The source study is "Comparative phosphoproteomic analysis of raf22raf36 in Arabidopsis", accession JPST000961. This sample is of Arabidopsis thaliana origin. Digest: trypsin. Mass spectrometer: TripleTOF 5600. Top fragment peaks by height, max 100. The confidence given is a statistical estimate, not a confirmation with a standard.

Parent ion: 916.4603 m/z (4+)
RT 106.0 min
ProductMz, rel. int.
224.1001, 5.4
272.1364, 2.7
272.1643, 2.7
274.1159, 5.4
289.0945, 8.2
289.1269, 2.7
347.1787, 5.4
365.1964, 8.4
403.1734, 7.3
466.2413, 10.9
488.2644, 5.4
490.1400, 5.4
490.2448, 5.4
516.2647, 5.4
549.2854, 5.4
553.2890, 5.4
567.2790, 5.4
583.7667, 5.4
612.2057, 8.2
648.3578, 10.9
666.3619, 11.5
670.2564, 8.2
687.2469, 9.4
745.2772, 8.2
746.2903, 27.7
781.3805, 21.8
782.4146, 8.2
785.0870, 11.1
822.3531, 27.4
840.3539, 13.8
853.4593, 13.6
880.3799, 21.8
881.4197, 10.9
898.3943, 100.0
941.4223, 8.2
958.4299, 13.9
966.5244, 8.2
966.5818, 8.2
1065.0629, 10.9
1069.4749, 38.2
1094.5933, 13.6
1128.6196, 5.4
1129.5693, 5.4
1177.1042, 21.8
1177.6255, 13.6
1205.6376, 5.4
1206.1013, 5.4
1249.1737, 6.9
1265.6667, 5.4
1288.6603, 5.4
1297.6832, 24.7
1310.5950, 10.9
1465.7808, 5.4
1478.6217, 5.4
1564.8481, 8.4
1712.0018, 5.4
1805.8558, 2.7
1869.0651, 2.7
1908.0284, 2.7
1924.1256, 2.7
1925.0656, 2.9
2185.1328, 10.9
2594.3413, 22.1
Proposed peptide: HNITTVDC[Carbamidomethyl]QPSGPAGGM[Oxidation]LVFVSGNLQLAGEQHALK - 99%
Cleavages seen: 19 of 34; Precursor neutral mass: 3661.812 Da; Order taken from the database: H1-I3, G15-M17, L18-F20, S22-L25, G29-K35
Assignments: 289.0945 (int. C[Carbamidomethyl]Q), 347.1787 (b3-H2O), 365.1964 (b3), 466.2413 (b4), 549.2854 (b5-H2O), 567.2790 (b5), 583.7667 (b10 2+), 648.3578 (b6-H2O), 666.3619 (b6), 781.3805 (b7), 782.4146 (y7), 785.0870 (y23 3+), 853.4593 (y8), 941.4223 (b8), 966.5244 (y9), 1069.4749 (b9), 1094.5933 (y10), 1128.6196 (y22 2+), 1177.1042 (y23 2+), 1177.6255 (y23 2+ isotope), 1205.6376 (y24 2+), 1249.1737 (y25 2+), 1265.6667 (y26-CH4SO 2+), 1288.6603 (y26-H2O 2+), 1297.6832 (y26 2+), 1310.5950 (b12), 1465.7808 (y14), 1564.8481 (y15), 1924.1256 (y18), 2185.1328 (y21), 2594.3413 (y26)